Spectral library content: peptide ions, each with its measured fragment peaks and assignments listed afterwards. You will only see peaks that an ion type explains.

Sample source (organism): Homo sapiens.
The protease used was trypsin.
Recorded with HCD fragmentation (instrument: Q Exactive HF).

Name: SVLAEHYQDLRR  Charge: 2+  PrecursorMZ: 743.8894
	110.071 [26] [imm H]
	157.108 [8] [y_1-H2O]
	159.112 [70] [a_2]
	175.118 [100] [y_1]
	185.128 [9] [int(LA)]
	187.107 [62] [b_2]
	249.097 [8] [int(EH-H2O)]
	267.108 [12] [int(EH)]
	300.191 [50] [b_3]
	301.128 [8] [int(HY)]
	338.145 [12] [int(AEH)]
	371.228 [16] [b_4]
	427.277 [30] [y_3-NH3]
	444.304 [49] [y_3]
	485.746 [26] [y_7-NH3²⁺]
	494.259 [75] [y_7²⁺]
	500.269 [8] [b_5]
	542.304 [9] [y_4-NH3]
	544.214 [18] [int(HYQD)]
	550.269 [9] [y_8-NH3²⁺]
	558.779 [18] [y_8²⁺]
	585.786 [9] [y_9-NH3²⁺]
	594.298 [25] [y_9²⁺]
	609.334 [18] [a_6]
	637.329 [23] [b_6]
	642.330 [20] [y_10-NH3²⁺]
	650.840 [31] [y_10²⁺]
	670.364 [19] [y_5-NH3]
	734.884 [39] [prec-H2O²⁺]
	735.378 [83] [prec-NH3²⁺]
	772.398 [9] [a_7]
	800.390 [15] [b_7]
	833.426 [35] [y_6-NH3]
	850.454 [13] [y_6]
	969.503 [9] [y_7-H2O]
	970.481 [36] [y_7-NH3]
	987.508 [14] [y_7]
	1043.473 [44] [b_9]
	1099.526 [22] [y_8-NH3]
	1170.558 [26] [y_9-NH3]
	1283.641 [16] [y_10-NH3]
	1312.661 [27] [b_11]
Assignment confidence: confident, 99%

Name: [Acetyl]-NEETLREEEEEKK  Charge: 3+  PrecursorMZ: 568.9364
	129.066 [10] [a_1]
	129.103 [100] [y_1-H2O]
	130.087 [13] [y_1-NH3]
	147.113 [21] [y_1]
	258.108 [6] [a_2]
	268.093 [8] [b_2-H2O]
	269.076 [4] [b_2-NH3]
	275.208 [13] [y_2]
	286.103 [5] [b_2]
	404.251 [4] [y_3]
	538.766 [7] [y_8²⁺]
	595.309 [12] [y_9²⁺]
	636.825 [5] [y_10-H2O²⁺]
	645.831 [38] [y_10²⁺]
	662.336 [4] [y_5]
	701.347 [13] [y_11-H2O²⁺]
	710.353 [41] [y_11²⁺]
	765.867 [5] [y_12-H2O²⁺]
	774.875 [8] [y_12²⁺]
Assignment confidence: fairly confident, 85%

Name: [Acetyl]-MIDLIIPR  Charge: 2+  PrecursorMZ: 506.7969
	146.064 [94] [a_1]
	174.059 [7] [b_1]
	175.119 [10] [y_1]
	199.181 [3] [int(LI-CO)]
	201.124 [3] [int(ID-CO)]
	227.176 [3] [int(LI)]
	229.119 [6] [int(ID)]
	255.145 [19] [y_2-NH3]
	259.147 [44] [a_2]
	269.131 [5] [b_2-H2O]
	272.172 [19] [y_2]
	287.143 [8] [b_2]
	342.202 [10] [int(IDL)]
	368.232 [3] [y_3-NH3]
	385.256 [18] [y_3]
	402.170 [23] [b_3]
	498.341 [22] [y_4]
	611.425 [36] [y_5]
	726.452 [100] [y_6]
	839.538 [17] [y_7]
Assignment confidence: fairly confident, 85%

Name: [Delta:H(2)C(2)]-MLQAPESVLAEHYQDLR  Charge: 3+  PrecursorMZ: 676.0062
	130.068 [77] [a_1]
	158.063 [7] [b_1]
	172.108 [7] [int(QA-CO)]
	175.118 [11] [y_1]
	199.107 [9] [int(PE-CO)]
	200.102 [7] [int(QA)]
	227.102 [18] [int(PE)]
	243.152 [87] [a_2]
	271.147 [55] [b_2]
	288.203 [100] [y_2]
	296.123 [10] [int(PES-H2O)]
	298.139 [5] [int(APE)]
	314.134 [20] [int(PES)]
	371.212 [5] [a_3]
	399.206 [50] [b_3]
	403.230 [5] [y_3]
	413.203 [11] [int(PESV)]
	470.242 [15] [b_4]
	526.287 [6] [int(PESVL)]
	531.288 [8] [y_4]
	544.215 [5] [int(HYQD)]
	572.791 [6] [y_9²⁺]
	597.326 [4] [int(PESVLA)]
	622.322 [4] [y_10²⁺]
	665.841 [13] [y_11²⁺]
	694.350 [22] [y_5]
	730.361 [7] [y_12²⁺]
	770.378 [5] [y_13-NH3²⁺]
	778.889 [55] [y_13²⁺]
	779.390 [61] [y_13²⁺ iso1]
	814.406 [23] [y_14²⁺]
	831.410 [32] [y_6]
	869.427 [10] [y_15-H2O²⁺]
	878.435 [4] [y_15²⁺]
	878.940 [7] [y_15²⁺ iso1]
	960.452 [34] [y_7]
	1031.488 [58] [y_8]
	1144.573 [49] [y_9]
	1243.640 [9] [y_10]
	1330.672 [17] [y_11]
	1459.707 [4] [y_12]
	1460.719 [5] [y_12 iso1]
	1556.766 [14] [y_13]
Assignment confidence: fairly confident, 85%